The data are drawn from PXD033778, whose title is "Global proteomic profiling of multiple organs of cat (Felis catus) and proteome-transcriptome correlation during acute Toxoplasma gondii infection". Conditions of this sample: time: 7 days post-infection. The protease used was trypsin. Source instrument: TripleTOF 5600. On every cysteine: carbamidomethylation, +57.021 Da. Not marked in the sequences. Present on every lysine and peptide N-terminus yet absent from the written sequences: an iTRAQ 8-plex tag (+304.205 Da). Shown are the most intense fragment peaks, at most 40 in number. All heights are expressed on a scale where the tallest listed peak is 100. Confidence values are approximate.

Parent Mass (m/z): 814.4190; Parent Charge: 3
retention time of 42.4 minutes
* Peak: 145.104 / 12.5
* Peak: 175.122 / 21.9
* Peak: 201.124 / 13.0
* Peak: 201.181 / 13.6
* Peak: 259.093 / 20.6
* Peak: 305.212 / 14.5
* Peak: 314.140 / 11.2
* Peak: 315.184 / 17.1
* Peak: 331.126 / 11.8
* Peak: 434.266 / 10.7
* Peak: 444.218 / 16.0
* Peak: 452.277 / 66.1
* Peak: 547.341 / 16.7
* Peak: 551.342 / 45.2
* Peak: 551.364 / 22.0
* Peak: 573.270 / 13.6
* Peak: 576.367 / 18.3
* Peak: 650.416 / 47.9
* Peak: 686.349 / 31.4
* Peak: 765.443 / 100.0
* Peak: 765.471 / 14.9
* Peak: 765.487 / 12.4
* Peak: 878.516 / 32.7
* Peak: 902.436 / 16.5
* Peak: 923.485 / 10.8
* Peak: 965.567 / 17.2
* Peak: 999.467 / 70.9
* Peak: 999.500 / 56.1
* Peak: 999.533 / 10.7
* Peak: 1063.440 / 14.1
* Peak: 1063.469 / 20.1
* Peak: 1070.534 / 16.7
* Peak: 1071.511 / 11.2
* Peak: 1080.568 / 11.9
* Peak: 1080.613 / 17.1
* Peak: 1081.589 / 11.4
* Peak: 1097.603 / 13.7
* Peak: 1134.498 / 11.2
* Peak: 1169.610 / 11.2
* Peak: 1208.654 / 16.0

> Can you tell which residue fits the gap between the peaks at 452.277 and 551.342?
For a gap of 99.065, the match is valine (V), with residue mass 99.068.

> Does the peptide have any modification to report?
Modified: yes (oxidation on M18).

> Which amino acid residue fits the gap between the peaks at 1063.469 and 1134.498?
Measured gap 71.029 versus residue mass 71.037: a match to alanine (A).

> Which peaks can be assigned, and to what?
- 175.122: y1 +R
- 1063.469: y9
- 1134.498: y10 +A
- 452.277: b1 +F
- 551.342: b2 +V
- 650.416: b3 +V
- 765.443: b4 +D
- 878.516: b5 +L
- 965.567: b6 +S
- 1080.568: b7 +D
- 1208.654: b8 +Q
- 444.218: y4-CH4SO
- 686.349: y6-CH4SO
- 999.467: y9-CH4SO
- 201.124: int. LS
- 259.093: int. EE
- 331.126: int. SDQ
- 305.212: cleaved tag

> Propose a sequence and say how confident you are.
1. FVVDLSDQVAPTDIEEGM(ox)R, probability 99%

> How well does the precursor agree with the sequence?
A theoretical m/z of 814.4106 puts the error at +10.4 ppm.

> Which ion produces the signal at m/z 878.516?
The annotation at m/z 878.516 is b5, which stands for the first 5 residues (FVVDL), charge 1+.